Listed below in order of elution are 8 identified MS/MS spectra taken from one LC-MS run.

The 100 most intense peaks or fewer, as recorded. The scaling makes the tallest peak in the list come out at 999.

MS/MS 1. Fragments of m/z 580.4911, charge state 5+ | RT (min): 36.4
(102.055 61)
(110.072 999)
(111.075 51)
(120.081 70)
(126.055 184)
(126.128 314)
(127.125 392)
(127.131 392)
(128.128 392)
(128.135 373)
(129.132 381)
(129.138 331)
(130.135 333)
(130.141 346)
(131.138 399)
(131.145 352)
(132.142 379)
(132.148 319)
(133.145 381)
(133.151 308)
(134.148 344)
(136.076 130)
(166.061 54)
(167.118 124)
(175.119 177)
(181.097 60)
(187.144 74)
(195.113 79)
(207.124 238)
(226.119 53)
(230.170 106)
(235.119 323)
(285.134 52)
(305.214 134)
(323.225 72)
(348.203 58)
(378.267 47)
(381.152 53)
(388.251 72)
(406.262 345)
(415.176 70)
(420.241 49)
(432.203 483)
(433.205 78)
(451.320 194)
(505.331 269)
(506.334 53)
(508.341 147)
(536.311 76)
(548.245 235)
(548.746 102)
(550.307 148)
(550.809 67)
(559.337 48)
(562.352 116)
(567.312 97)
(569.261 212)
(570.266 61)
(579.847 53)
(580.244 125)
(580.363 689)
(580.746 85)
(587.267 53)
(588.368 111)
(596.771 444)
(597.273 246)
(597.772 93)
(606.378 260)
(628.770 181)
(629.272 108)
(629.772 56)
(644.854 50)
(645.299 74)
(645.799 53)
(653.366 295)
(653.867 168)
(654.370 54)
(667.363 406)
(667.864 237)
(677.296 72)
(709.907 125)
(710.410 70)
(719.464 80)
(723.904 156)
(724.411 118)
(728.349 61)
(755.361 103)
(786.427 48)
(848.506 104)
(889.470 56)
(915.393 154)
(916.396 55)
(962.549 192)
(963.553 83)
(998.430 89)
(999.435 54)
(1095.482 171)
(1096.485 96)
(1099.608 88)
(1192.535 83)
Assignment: (+304.21)-TVTIENHPHLPPPPM(+15.99)C(+57.02)SVHPC(+57.02)R with an M+2 precursor - 98%
Matched intensity: 78%
Stretches of unproven order: P8-H9, P13-M15, S17-V18, P20-C21
Peak annotations:
175.12 → y1 +R
432.20 → y3 +PC(+57.02)
569.26 → y4 +H
285.13 → y4++
755.36 → y6 +SV
915.39 → y7 +C(+57.02)
628.77 → y10++ +PPM(+15.99)
677.30 → y11++ +P
406.26 → b1 +(+304.21)-T
505.33 → b2 +V
606.38 → b3 +T
719.46 → b4 +I
848.51 → b5 +E
962.55 → b6 +N
1099.61 → b7 +H
550.31 → b7++
667.36 → b9++ +PH
723.90 → b10++ +L
415.18 → y3-NH3
998.43 → y8-CH4SO
1095.48 → y9-CH4SO
1192.54 → y10-CH4SO
596.77 → y10-CH4SO++
645.30 → y11-CH4SO++
588.37 → b3-H2O
378.27 → a1
167.12 → int PP-CO
195.11 → int PP
207.12 → int HP-CO
235.12 → int HP
348.20 → int PHL
381.15 → int ENH
102.06 → imm E
110.07 → imm H
305.21 → cleaved tag
126.13 → reporter
127.13 → reporter
127.13 → reporter
128.13 → reporter
128.14 → reporter
129.13 → reporter
129.14 → reporter
130.14 → reporter
130.14 → reporter
131.14 → reporter
131.15 → reporter
132.14 → reporter
132.15 → reporter
133.15 → reporter
133.15 → reporter
134.15 → reporter
111.08 → imm H 13C
433.21 → y3 13C
506.33 → b2 13C
550.81 → b7++ 13C
570.27 → y4 13C
597.27 → y10-CH4SO++ 13C
597.77 → y10-CH4SO++ 13C2
629.27 → y10++ 13C
629.77 → y10++ 13C2
645.80 → y11-CH4SO++ 13C
667.86 → b9++ 13C
724.41 → b10++ 13C
916.40 → y7 13C
963.55 → b6 13C
999.44 → y8-CH4SO 13C
1096.49 → y9-CH4SO 13C

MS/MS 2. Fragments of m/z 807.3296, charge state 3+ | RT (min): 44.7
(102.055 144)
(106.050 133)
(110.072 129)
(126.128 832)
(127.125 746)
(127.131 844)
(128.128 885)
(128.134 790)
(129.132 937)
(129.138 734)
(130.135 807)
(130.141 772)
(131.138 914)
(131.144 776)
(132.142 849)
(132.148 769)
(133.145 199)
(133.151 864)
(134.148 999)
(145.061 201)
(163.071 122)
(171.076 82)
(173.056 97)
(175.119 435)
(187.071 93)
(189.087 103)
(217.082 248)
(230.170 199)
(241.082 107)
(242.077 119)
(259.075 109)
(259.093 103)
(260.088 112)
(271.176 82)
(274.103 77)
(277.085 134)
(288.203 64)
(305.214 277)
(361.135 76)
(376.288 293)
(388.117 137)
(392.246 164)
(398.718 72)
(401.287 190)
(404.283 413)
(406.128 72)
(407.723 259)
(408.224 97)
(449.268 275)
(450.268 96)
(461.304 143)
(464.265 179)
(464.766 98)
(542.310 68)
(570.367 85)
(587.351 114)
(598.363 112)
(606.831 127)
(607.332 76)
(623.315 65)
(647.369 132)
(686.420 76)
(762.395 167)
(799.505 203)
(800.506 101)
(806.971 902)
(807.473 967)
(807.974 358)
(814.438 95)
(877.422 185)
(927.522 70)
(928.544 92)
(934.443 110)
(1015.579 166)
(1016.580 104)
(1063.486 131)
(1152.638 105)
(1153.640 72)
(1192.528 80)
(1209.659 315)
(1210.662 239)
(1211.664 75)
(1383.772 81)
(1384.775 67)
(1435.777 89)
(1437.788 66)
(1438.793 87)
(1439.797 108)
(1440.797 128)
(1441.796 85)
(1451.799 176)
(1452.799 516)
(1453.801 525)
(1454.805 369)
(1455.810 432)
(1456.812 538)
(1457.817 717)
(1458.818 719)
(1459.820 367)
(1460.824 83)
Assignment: (+304.21)-SGPTDDGEEEM(+15.99)EEDTVTN(+0.98)GS - 90%
Matched intensity: 52%
Stretches of unproven order: P3-T4, E10-N18
Peak annotations:
106.05 → y1 +S
163.07 → y2 +G
392.25 → b1 +(+304.21)-S
449.27 → b2 +G
647.37 → b4 +PT
762.40 → b5 +D
877.42 → b6 +D
934.44 → b7 +G
1063.49 → b8 +E
1192.53 → b9 +E
145.06 → y2-H2O
260.09 → y3-H2O
361.14 → y4-H2O
102.06 → imm E
305.21 → cleaved tag
126.13 → reporter
127.13 → reporter
127.13 → reporter
128.13 → reporter
128.13 → reporter
129.13 → reporter
129.14 → reporter
130.14 → reporter
130.14 → reporter
131.14 → reporter
131.14 → reporter
132.14 → reporter
132.15 → reporter
133.15 → reporter
133.15 → reporter
134.15 → reporter
450.27 → b2 13C

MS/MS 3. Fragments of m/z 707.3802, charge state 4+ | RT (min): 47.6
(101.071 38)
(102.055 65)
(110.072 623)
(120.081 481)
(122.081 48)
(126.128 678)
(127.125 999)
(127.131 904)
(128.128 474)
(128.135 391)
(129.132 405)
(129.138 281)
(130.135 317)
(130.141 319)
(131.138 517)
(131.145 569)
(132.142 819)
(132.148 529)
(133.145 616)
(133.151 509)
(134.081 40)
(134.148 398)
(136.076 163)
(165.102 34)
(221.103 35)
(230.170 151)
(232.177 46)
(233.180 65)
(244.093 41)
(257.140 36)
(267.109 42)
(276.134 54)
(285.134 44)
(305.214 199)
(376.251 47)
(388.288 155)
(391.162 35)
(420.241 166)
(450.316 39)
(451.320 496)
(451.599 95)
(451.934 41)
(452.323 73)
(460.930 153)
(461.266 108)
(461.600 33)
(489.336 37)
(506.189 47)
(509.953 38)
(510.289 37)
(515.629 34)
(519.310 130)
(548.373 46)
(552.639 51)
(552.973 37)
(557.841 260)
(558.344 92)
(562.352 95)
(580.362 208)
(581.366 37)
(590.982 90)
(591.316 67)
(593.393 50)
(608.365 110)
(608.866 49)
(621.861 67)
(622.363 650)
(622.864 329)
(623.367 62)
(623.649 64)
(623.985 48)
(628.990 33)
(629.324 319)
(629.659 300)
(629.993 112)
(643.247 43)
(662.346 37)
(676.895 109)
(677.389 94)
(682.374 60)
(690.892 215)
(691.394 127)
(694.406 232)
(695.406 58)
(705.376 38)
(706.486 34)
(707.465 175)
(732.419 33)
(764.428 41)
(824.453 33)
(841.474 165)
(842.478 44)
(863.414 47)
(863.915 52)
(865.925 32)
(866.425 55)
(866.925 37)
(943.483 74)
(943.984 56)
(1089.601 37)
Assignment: (+304.21)-DVYK(+304.21)EHFQDDVFNEK(+304.21) with an M+1 precursor - 99%
Matched intensity: 88%
Stretches of unproven order: none
Peak annotations:
451.32 → y1 +K(+304.21)
580.36 → y2 +E
694.41 → y3 +N
841.47 → y4 +F
420.24 → b1 +(+304.21)-D
519.31 → b2 +V
682.37 → b3 +Y
557.84 → b4++ +K(+304.21)
622.36 → b5++ +E
690.89 → b6++ +H
460.93 → b6+++
764.43 → b7++ +F
509.95 → b7+++
552.64 → b8+++ +Q
590.98 → b9+++ +D
943.48 → b10++ +D
629.32 → b10+++
662.35 → b11+++ +V
562.35 → y2-H2O
824.45 → y4-NH3
244.09 → int QD
257.14 → int HF-CO
267.11 → int EH
276.13 → int FQ
285.13 → int HF
391.16 → int FQD
506.19 → int FQDD
101.07 → imm Q
102.06 → imm E
110.07 → imm H
120.08 → imm F
136.08 → imm Y
305.21 → cleaved tag
126.13 → reporter
127.13 → reporter
127.13 → reporter
128.13 → reporter
128.14 → reporter
129.13 → reporter
129.14 → reporter
130.14 → reporter
130.14 → reporter
131.14 → reporter
131.15 → reporter
132.14 → reporter
132.15 → reporter
133.15 → reporter
133.15 → reporter
134.15 → reporter
452.32 → y1 13C
461.27 → b6+++ 13C
461.60 → b6+++ 13C2
510.29 → b7+++ 13C
552.97 → b8+++ 13C
558.34 → b4++ 13C
581.37 → y2 13C
591.32 → b9+++ 13C
622.86 → b5++ 13C
623.37 → b5++ 13C2
629.66 → b10+++ 13C
629.99 → b10+++ 13C2
691.39 → b6++ 13C
695.41 → y3 13C
842.48 → y4 13C
943.98 → b10++ 13C

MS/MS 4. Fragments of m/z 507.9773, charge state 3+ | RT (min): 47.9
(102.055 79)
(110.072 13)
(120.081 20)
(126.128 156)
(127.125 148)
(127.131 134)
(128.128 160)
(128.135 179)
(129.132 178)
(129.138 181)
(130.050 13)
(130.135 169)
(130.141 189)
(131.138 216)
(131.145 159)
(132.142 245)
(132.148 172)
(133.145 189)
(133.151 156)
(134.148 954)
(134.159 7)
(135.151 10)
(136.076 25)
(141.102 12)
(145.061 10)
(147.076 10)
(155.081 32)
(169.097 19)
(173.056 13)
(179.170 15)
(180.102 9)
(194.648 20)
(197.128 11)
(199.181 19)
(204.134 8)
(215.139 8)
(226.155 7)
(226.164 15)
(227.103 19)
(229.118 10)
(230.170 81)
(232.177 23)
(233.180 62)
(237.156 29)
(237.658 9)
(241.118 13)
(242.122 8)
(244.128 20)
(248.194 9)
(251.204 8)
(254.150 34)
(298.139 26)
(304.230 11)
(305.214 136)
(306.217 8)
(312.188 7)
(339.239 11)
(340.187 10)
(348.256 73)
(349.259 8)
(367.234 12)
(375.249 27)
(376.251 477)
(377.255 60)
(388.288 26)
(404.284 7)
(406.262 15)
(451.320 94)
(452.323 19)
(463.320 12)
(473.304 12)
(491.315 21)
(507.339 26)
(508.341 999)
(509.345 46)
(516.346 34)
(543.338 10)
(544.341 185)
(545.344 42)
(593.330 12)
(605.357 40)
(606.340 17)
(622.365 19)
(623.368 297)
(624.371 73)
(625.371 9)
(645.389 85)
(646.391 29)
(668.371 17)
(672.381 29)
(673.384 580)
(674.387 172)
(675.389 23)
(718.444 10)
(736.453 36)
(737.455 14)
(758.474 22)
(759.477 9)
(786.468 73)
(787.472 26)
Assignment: (+304.21)-APAEILN(+0.98)GK(+304.21) - 90%
Matched intensity: 78%
Stretches of unproven order: N7-G8
Peak annotations:
451.32 → y1 +K(+304.21)
226.16 → y1++
623.37 → y3 +N(+0.98)G
312.19 → y3++
736.45 → y4 +L
376.25 → b1 +(+304.21)-A
473.30 → b2 +P
544.34 → b3 +A
673.38 → b4 +E
786.47 → b5 +I
491.32 → y2-NH3
605.36 → y3-H2O
606.34 → y3-NH3
718.44 → y4-H2O
348.26 → a1
516.35 → a3
645.39 → a4
758.47 → a5
141.10 → int PA-CO
145.06 → int N(+0.98)G-CO
169.10 → int PA
173.06 → int N(+0.98)G
229.12 → int LN(+0.98)
298.14 → int PAE
102.06 → imm E
305.21 → cleaved tag
126.13 → reporter
127.13 → reporter
127.13 → reporter
128.13 → reporter
128.14 → reporter
129.13 → reporter
129.14 → reporter
130.14 → reporter
130.14 → reporter
131.14 → reporter
131.15 → reporter
132.14 → reporter
132.15 → reporter
133.15 → reporter
133.15 → reporter
134.15 → reporter
134.16 → reporter
135.15 → reporter
306.22 → cleaved tag 13C
349.26 → a1 13C
377.26 → b1 13C
452.32 → y1 13C
545.34 → b3 13C
624.37 → y3 13C
625.37 → y3 13C2
646.39 → a4 13C
674.39 → b4 13C
675.39 → b4 13C2
737.46 → y4 13C
759.48 → a5 13C
787.47 → b5 13C

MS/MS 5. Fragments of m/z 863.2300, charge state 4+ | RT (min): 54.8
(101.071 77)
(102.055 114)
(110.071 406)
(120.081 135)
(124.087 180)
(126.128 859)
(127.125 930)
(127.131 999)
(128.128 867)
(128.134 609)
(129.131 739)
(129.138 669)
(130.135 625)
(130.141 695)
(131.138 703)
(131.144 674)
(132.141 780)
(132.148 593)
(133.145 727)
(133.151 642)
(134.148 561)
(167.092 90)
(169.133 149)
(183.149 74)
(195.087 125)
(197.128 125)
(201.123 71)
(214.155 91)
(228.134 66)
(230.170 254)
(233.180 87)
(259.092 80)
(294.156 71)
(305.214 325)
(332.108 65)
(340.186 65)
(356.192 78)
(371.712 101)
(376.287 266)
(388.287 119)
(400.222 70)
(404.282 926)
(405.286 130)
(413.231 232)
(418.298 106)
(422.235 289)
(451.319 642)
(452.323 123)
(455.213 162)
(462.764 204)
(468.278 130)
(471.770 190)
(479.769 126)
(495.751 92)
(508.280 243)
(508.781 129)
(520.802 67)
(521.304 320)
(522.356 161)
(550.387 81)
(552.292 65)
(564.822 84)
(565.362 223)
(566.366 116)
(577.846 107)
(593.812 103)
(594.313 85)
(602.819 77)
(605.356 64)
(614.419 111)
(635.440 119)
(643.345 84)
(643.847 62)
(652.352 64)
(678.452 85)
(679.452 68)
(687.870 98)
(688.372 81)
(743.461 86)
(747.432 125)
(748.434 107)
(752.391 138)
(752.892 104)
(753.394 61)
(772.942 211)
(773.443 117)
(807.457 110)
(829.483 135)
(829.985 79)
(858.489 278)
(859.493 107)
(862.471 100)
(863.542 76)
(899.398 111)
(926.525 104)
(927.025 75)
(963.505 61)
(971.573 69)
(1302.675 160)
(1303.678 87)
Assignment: (+304.21)-VPLEDLSEDPVVGHLGTSTEEGK(+304.21)K(+304.21) with an M+1 precursor - 99%
Matched intensity: 71%
Stretches of unproven order: P2-L3, S7-D9, P10-V12, G13-H14, G16-K23
Peak annotations:
451.32 → y1 +K(+304.21)
772.94 → y9++
829.48 → y10++ +L
926.53 → y12++ +GH
404.28 → b1 +(+304.21)-V
614.42 → b3 +PL
743.46 → b4 +E
858.49 → b5 +D
971.57 → b6 +L
1302.68 → b9 +SED
376.29 → a1
294.16 → int VGH
332.11 → int SED
340.19 → int PLE
455.21 → int PLED
102.06 → imm E
110.07 → imm H
305.21 → cleaved tag
126.13 → reporter
127.13 → reporter
127.13 → reporter
128.13 → reporter
128.13 → reporter
129.13 → reporter
129.14 → reporter
130.14 → reporter
130.14 → reporter
131.14 → reporter
131.14 → reporter
132.14 → reporter
132.15 → reporter
133.15 → reporter
133.15 → reporter
134.15 → reporter
405.29 → b1 13C
452.32 → y1 13C
773.44 → y9++ 13C
829.99 → y10++ 13C
859.49 → b5 13C
927.03 → y12++ 13C
1303.68 → b9 13C

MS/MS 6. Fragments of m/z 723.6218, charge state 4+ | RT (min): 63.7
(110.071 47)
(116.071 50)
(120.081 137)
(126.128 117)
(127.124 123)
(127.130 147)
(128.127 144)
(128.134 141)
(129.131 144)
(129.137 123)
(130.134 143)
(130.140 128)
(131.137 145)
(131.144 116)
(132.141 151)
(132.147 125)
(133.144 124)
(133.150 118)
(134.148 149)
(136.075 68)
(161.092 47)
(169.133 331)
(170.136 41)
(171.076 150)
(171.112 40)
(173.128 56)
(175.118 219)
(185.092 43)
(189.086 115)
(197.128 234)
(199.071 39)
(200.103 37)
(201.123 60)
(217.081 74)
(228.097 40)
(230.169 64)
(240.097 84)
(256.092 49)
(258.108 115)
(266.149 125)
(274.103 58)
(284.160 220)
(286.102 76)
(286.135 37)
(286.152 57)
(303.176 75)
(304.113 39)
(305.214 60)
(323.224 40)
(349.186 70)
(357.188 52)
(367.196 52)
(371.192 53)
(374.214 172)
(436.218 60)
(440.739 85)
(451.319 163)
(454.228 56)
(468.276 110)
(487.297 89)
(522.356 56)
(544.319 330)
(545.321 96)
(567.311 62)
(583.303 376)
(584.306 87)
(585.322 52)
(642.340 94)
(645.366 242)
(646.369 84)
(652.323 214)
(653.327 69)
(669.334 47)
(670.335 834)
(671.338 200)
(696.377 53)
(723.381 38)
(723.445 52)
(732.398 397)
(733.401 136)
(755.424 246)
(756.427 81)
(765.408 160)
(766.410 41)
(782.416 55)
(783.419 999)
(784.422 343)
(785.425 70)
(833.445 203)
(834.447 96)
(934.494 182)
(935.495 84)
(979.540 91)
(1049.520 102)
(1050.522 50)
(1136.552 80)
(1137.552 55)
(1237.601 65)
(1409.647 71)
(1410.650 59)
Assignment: (+304.21)-YDSIPVSTSLLGDTSDTTSTGLAQR with an M+2 precursor - 99%
Matched intensity: 88%
Stretches of unproven order: P5-V6, S7-L11, G12-D13
Peak annotations:
175.12 → y1 +R
303.18 → y2 +Q
374.21 → y3 +A
487.30 → y4 +L
544.32 → y5 +G
645.37 → y6 +T
732.40 → y7 +S
833.45 → y8 +T
934.49 → y9 +T
1049.52 → y10 +D
1136.55 → y11 +S
1237.60 → y12 +T
1409.65 → y14 +GD
468.28 → b1 +(+304.21)-Y
583.30 → b2 +D
670.34 → b3 +S
783.42 → b4 +I
979.54 → b6 +PV
286.15 → y2-NH3
357.19 → y3-NH3
652.32 → b3-H2O
765.41 → b4-H2O
642.34 → a3
755.42 → a4
161.09 → int ST-CO
169.13 → int PV-CO
171.08 → int ST-H2O
171.11 → int LG
173.13 → int SI-CO
189.09 → int ST
197.13 → int PV
199.07 → int DT-H2O
200.10 → int AQ
201.12 → int SI
217.08 → int DT
256.09 → int GDT-H2O
266.15 → int PVS-H2O
274.10 → int GDT
284.16 → int PVS
286.10 → int DTS-H2O
304.11 → int DTS
585.32 → int PVSTSL
136.08 → imm Y
305.21 → cleaved tag
126.13 → reporter
127.12 → reporter
127.13 → reporter
128.13 → reporter
128.13 → reporter
129.13 → reporter
129.14 → reporter
130.13 → reporter
130.14 → reporter
131.14 → reporter
131.14 → reporter
132.14 → reporter
132.15 → reporter
133.14 → reporter
133.15 → reporter
134.15 → reporter
170.14 → int PV-CO 13C
545.32 → y5 13C
584.31 → b2 13C
646.37 → y6 13C
653.33 → b3-H2O 13C
671.34 → b3 13C
733.40 → y7 13C
756.43 → a4 13C
766.41 → b4-H2O 13C
784.42 → b4 13C
785.43 → b4 13C2
834.45 → y8 13C
935.50 → y9 13C
1050.52 → y10 13C
1137.55 → y11 13C
1410.65 → y14 13C

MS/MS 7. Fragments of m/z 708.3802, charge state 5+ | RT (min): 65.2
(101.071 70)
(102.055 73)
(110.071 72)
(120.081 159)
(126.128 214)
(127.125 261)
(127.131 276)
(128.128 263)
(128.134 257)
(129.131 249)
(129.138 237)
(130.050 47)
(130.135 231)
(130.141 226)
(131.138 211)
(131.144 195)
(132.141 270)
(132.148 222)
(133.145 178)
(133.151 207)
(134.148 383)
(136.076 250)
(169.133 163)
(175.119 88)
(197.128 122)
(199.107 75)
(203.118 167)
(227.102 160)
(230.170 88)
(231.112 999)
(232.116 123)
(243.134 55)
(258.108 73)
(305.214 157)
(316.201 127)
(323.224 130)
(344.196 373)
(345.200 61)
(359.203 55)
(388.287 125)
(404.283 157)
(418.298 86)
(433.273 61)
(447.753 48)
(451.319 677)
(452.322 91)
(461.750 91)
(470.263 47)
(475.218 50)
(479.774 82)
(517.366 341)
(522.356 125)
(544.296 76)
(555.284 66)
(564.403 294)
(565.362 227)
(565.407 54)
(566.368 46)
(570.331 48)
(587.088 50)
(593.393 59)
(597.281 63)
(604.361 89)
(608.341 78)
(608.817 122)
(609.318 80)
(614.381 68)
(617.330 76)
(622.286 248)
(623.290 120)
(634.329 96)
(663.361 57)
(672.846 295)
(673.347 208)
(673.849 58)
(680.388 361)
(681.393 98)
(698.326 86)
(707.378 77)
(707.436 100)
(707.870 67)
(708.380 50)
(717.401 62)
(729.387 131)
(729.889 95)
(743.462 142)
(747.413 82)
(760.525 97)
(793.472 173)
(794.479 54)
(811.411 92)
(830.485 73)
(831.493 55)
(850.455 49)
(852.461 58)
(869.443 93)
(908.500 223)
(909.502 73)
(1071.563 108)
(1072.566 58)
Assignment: (+304.21)-QHFIQEEQILEIDC(+57.02)TM(+15.99)LTPEPVLK(+304.21) with an M+2 precursor - 99%
Matched intensity: 49%
Stretches of unproven order: L10-E11, I12-E20, P21-V22
Peak annotations:
451.32 → y1 +K(+304.21)
564.40 → y2 +L
760.53 → y4 +PV
433.27 → b1 +(+304.21)-Q
570.33 → b2 +H
717.40 → b3 +F
359.20 → b3++
830.49 → b4 +I
479.77 → b5++ +Q
544.30 → b6++ +E
608.82 → b7++ +E
672.85 → b8++ +Q
729.39 → b9++ +I
850.46 → b11++ +LE
101.07 → imm Q
102.06 → imm E
110.07 → imm H
120.08 → imm F
305.21 → cleaved tag
126.13 → reporter
127.13 → reporter
127.13 → reporter
128.13 → reporter
128.13 → reporter
129.13 → reporter
129.14 → reporter
130.14 → reporter
130.14 → reporter
131.14 → reporter
131.14 → reporter
132.14 → reporter
132.15 → reporter
133.15 → reporter
133.15 → reporter
134.15 → reporter
452.32 → y1 13C
565.41 → y2 13C
609.32 → b7++ 13C
673.35 → b8++ 13C
673.85 → b8++ 13C2
729.89 → b9++ 13C
831.49 → b4 13C

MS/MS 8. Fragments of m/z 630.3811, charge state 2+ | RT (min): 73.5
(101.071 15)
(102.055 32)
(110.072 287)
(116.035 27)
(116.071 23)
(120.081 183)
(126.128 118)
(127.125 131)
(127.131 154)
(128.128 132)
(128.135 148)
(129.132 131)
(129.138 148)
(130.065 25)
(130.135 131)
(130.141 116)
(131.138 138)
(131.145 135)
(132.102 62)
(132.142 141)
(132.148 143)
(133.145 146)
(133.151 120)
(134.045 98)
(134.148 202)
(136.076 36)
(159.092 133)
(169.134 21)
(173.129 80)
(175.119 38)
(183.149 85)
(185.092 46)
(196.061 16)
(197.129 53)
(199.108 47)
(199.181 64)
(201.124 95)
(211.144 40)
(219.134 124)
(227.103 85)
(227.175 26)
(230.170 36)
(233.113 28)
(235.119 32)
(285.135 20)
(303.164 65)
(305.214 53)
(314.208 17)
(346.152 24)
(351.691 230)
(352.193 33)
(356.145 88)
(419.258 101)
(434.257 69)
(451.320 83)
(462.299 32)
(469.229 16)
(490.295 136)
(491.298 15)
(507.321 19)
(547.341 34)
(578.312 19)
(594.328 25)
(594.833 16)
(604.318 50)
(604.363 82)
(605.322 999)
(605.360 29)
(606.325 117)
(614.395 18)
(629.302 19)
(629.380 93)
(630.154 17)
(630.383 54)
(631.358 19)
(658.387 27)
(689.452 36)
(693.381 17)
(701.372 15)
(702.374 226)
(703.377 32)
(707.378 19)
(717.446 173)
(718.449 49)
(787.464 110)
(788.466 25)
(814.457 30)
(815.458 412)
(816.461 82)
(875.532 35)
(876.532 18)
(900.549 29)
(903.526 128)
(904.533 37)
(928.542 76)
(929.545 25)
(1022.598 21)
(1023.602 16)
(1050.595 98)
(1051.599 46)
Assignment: (+304.21)-NADPILISL - 99%
Matched intensity: 59%
Stretches of unproven order: S8-L9
Peak annotations:
219.13 → y2 +SL
419.26 → b1 +(+304.21)-N
490.30 → b2 +A
605.32 → b3 +D
702.37 → b4 +P
815.46 → b5 +I
928.54 → b6 +L
201.12 → y2-H2O
314.21 → y3-H2O
462.30 → a2
787.46 → a5
900.55 → a6
630.38 → parent++
305.21 → cleaved tag
126.13 → reporter
127.13 → reporter
127.13 → reporter
128.13 → reporter
128.14 → reporter
129.13 → reporter
129.14 → reporter
130.14 → reporter
130.14 → reporter
131.14 → reporter
131.15 → reporter
132.14 → reporter
132.15 → reporter
133.15 → reporter
133.15 → reporter
134.15 → reporter
491.30 → b2 13C
606.33 → b3 13C
703.38 → b4 13C
788.47 → a5 13C
816.46 → b5 13C
929.55 → b6 13C

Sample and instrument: The sample was prepared from Homo sapiens. PC3 cells treated with gemfibrozil or DMSO, heat-challenged at several temperatures, soluble proteins digested, TMT16 labelled and pooled per temperature, fractionated offline, analysed on a Q Exactive. Conditions of this sample: strain: PC3; fraction: 8. For digestion, trypsin was used. Fragmentation was carried out by HCD, with Q Exactive as the instrument.